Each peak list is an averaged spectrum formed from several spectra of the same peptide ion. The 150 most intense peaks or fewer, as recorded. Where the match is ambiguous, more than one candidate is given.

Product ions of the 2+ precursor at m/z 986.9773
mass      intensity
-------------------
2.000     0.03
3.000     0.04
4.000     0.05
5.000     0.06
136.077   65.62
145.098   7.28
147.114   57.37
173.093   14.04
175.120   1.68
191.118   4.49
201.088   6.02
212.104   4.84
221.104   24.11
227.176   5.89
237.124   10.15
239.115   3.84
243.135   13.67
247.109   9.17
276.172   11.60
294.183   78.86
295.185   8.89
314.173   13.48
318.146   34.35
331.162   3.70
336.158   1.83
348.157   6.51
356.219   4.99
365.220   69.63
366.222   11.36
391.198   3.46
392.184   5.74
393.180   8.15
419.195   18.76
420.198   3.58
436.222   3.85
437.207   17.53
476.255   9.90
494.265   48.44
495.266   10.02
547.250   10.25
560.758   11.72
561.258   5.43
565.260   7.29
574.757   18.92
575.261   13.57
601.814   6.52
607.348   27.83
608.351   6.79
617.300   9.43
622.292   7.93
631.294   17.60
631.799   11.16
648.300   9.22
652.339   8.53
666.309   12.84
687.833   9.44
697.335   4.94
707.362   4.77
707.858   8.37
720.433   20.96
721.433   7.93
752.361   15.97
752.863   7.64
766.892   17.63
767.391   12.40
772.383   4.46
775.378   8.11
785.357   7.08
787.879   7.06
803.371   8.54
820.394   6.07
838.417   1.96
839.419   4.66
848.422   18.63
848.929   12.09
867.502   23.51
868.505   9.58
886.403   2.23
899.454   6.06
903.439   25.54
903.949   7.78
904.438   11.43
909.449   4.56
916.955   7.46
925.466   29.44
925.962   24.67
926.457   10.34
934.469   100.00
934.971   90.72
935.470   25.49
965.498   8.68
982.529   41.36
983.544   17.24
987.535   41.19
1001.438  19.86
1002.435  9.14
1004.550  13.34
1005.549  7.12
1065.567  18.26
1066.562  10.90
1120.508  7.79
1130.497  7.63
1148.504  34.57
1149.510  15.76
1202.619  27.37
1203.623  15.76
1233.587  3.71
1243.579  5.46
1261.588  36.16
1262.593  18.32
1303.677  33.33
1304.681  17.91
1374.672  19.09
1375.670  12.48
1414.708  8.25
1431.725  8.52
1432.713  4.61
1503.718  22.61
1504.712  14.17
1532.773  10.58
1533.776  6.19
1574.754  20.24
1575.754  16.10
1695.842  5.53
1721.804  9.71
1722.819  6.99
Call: ATYTQTHM(cam)DFIIEAFK
Probability: 0.99
Alternative assignments: none close
Modified residues: carbamidomethylation on M8
Calculated mass: 1971.9400 Da
Explained intensity: 41%
Backbone bonds with an ion: 14 of 15
Protein: Tryptophanase (tnaA, P0A853)
Location: 425-440
Protein's organism: Escherichia coli
Residues the ladder does not order: A1-T2
Marked peaks: immonium Y = 136.077 | a(2) = 145.098 | y(1) = 147.114 | b(2) = 173.093 | internal EA = 201.088 | internal TH-H2O = 221.104 | internal II = 227.176 | internal TH = 239.115 | internal IE = 243.135 | y(2)-H2O = 276.172 | y(2) = 294.183 | y(2) M+1 = 295.185 | internal IEA = 314.173 | b(3)-H2O = 318.146 | internal TQT = 331.162 | b(3) = 336.158 | internal EAF = 348.157 | internal IIE = 356.219 | y(3) = 365.220 | y(3) M+1 = 366.222 | internal YTQ = 393.180 | b(4)-H2O = 419.195 | b(4)-H2O M+1 = 420.198 | b(4) = 437.207 | y(4)-H2O = 476.255 | y(4) = 494.265 | y(4) M+1 = 495.266 | b(5)-H2O = 547.250 | b(5) = 565.260 | y(5) = 607.348 | y(5) M+1 = 608.351 | b(6)-H2O = 648.300 | b(6) = 666.309 | y(6) = 720.433 | y(6) M+1 = 721.433 | a(7) = 775.378 | b(7)-H2O = 785.357 | b(7) = 803.371 | y(7) = 867.502 | y(7) M+1 = 868.505 | y(8)-NH3 = 965.498 | y(8) = 982.529 | y(8) M+1 = 983.544

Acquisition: Organism of origin: Escherichia coli. Fragmentation type: HCD.